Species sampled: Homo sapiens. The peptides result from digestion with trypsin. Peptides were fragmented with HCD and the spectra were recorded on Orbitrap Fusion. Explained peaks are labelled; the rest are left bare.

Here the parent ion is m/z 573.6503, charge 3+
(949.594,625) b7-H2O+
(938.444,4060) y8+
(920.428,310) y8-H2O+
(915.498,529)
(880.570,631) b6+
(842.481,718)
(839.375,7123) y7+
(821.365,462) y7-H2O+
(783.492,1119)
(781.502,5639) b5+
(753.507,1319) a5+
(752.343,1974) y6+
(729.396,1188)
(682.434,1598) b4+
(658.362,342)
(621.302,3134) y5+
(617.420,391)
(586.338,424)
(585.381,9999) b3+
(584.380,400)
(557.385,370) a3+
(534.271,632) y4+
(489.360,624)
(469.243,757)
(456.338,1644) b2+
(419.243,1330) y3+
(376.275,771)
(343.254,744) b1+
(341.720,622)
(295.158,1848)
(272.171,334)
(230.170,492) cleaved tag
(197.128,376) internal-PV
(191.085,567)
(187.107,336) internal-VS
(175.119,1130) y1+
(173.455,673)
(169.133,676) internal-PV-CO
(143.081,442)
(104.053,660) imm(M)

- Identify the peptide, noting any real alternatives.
  (tmt)-LLEPVVSMSDMLR - near certain, 99%

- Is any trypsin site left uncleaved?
  Zero missed sites.

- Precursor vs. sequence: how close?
  Theory gives m/z 573.6509; the error is then -1.1 ppm.

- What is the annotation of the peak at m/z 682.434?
  The peak at m/z 682.434 is the ion b4+, which here means the first 4 residues (LLEP), charge 1+.

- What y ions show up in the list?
  y1, y3, y4, y5, y6, y7 and y8.